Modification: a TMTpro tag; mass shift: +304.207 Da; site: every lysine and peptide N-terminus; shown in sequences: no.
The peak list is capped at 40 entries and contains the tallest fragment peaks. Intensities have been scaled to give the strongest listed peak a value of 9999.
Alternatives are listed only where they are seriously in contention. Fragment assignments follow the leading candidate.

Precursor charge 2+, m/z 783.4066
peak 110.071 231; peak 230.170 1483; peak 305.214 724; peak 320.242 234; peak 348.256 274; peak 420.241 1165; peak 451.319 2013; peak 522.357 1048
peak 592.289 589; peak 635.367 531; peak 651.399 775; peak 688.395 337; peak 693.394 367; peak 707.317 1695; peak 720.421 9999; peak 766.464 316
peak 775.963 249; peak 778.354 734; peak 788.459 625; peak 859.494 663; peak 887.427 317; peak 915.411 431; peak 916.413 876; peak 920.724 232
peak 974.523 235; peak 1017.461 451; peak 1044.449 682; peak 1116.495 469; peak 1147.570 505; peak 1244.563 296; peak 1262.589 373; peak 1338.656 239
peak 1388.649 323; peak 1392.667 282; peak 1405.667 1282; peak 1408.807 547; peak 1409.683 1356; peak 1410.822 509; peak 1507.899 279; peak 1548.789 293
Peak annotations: 451.319 y1+, 522.357 y2+, 651.399 y3+, 788.459 y4+, 859.494 y5+, 974.523 y6+, 420.241 b1+, 592.289 b3+, 707.317 b4+, 778.354 b5+, 915.411 b6+, 1044.449 b7+, 110.071 imm(H), 305.214 cleaved tag
ID: DGDDAHEAK - confident
PTMs: only the fixed ones; Intensity explained: 34%; Backbone bonds with an ion: 7 of 8; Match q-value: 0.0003; Precursor neutral mass: 1564.799 Da

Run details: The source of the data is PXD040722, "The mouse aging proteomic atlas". The sample comes from Mus musculus. Protein cleavage by trypsin. Mass spectrometer used: Orbitrap Fusion Lumos.